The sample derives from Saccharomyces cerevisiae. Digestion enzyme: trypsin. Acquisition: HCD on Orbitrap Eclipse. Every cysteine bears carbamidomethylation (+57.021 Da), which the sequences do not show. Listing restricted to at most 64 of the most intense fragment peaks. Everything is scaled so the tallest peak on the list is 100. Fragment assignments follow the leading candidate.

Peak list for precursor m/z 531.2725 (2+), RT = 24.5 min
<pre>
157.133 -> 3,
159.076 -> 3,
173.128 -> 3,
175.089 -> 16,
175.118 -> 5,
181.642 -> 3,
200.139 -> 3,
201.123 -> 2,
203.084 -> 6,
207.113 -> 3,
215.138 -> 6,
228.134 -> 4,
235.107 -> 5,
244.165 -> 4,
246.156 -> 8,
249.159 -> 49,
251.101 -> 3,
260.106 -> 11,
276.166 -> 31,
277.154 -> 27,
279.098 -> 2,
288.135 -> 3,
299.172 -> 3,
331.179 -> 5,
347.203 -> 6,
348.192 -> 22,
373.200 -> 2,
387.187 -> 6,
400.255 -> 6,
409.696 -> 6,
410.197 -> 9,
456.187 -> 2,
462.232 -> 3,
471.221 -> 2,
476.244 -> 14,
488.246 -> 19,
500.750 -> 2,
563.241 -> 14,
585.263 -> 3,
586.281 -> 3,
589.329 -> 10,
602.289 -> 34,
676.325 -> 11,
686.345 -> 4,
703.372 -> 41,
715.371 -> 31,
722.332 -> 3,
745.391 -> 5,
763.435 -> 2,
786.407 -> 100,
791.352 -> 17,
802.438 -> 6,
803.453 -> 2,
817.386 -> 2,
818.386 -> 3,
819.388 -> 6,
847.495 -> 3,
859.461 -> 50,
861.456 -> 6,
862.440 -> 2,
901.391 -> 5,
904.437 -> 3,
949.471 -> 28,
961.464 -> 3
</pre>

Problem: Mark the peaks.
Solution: a2+ 175.089 | y1+ 175.118 | b2+ 203.084 | y2+ 246.156 | b3+ 260.106 | internal MGV 288.135 | y3+ 347.203 | b5-NH3+ 456.187 | y4+ 476.244 | y5+ 589.329 | y6-NH3+ 686.345 | y6+ 703.372 | y7+ 802.438 | y8+ 859.461

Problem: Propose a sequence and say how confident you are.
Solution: AMGVNLETAR
Est. probability: 0.99

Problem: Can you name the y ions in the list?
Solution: y1, y2, y3, y4, y5, y6, y7 and y8.

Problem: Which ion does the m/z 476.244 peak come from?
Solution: Peak at m/z 476.244, assigned y4+: the last 4 residues (ETAR), charge 1+.